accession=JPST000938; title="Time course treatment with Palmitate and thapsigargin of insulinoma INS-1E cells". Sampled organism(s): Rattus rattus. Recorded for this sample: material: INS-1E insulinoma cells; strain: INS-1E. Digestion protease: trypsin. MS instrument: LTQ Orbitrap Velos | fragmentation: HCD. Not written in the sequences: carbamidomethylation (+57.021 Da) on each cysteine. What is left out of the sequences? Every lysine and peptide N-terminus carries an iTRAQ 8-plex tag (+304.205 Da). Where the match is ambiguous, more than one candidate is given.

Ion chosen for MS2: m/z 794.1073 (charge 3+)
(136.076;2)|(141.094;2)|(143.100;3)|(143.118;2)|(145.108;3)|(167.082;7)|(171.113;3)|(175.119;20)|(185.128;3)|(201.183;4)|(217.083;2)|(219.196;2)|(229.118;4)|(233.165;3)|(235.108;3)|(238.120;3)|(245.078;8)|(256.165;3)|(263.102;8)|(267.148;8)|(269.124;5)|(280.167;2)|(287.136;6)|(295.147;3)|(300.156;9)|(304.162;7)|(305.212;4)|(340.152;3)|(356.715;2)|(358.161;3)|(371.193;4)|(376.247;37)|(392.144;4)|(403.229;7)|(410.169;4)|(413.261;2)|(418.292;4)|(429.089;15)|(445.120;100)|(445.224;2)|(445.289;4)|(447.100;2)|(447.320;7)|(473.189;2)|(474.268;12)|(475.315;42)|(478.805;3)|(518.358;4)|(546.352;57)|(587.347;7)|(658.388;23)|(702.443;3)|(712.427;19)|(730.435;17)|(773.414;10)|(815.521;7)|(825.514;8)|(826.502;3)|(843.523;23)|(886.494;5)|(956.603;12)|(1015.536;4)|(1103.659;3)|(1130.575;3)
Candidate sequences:
* AVAPSIIFFDELDALAVER: 0.99
Modified residues: only the fixed ones
Elemental formula: C103[13C]7H174N25[15N]O32
Monoisotopic mass: 2379.2993 Da
Intensity explained: 71%
Residues the ladder does not order: P4-S5
Assigned peaks: 175.119: y1; 304.162: y2; 403.229: y3; 474.268: y4; 587.347: y5; 658.388: y6; 773.414: y7; 886.494: y8; 1015.536: y9; 1130.575: y10; 376.247: b1; 475.315: b2; 546.352: b3; 730.435: b5; 843.523: b6; 956.603: b7; 1103.659: b8; 287.136: y2-NH3; 229.118: y4-NH3++; 712.427: b5-H2O; 825.514: b6-H2O; 447.320: a2; 518.358: a3; 702.443: a5; 815.521: a6; 143.118: int VA-CO; 171.113: int VA; 185.128: int AL; 217.083: int DE-CO; 235.108: int FD-CO; 245.078: int DE; 256.165: int ALA; 263.102: int FD; 267.148: int FF-CO; 295.147: int FF; 300.156: int LDA; 340.152: int DEL-H2O; 358.161: int DEL; 371.193: int DALA; 392.144: int FDE; 410.169: int FFD; 473.189: int DELD; 305.212: tag ion